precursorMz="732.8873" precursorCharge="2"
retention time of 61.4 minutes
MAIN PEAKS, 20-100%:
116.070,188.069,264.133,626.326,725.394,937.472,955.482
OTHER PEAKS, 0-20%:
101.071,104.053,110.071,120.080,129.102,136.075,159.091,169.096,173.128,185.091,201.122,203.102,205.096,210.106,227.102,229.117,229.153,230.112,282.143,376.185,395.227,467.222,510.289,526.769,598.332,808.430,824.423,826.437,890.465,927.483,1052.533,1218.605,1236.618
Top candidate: VEFIHVTEPPSLP, high, 99%
PTMs: none
Error: -4.1 ppm
Matched intensity: 75%
Bond coverage: 9 of 12
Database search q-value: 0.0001
From protein: Uncharacterized protein LOC116290039 (LOC116290039, A0A6P8H8X8)
Residues: 38-50
Precursor neutral mass: 1463.760 Da
Order not fixed by the main ion series: V1-E2, I4-H5, P10-S11
Explained peaks:
immonium H	110.071
y1	116.070
immonium F	120.080
int. PS	185.091
a2	201.122
int. EP	227.102
b2	229.117
y2	229.153
int. PPS-H2O	264.133
int. PPS	282.143
b3	376.185
y4-H2O	395.227
int. HVTE	467.222
y5	510.289
b9++	526.769
a5	598.332
b5	626.326
b6	725.394
b7-H2O	808.430
b7	826.437
a8	927.483
b8-H2O	937.472
b8	955.482
b9	1052.533
b11-H2O	1218.605
b11	1236.618

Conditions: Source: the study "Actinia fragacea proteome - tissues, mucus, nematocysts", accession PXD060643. The sample material stems from Actinia fragacea. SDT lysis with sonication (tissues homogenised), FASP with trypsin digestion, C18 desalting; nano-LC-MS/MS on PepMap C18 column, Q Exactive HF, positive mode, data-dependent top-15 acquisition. Sample conditions: extract: SDT buffer protein extract, trypsin digest. The proteins underwent trypsin digestion. The measurements used Q Exactive HF as the mass spectrometer and HCD for fragmentation.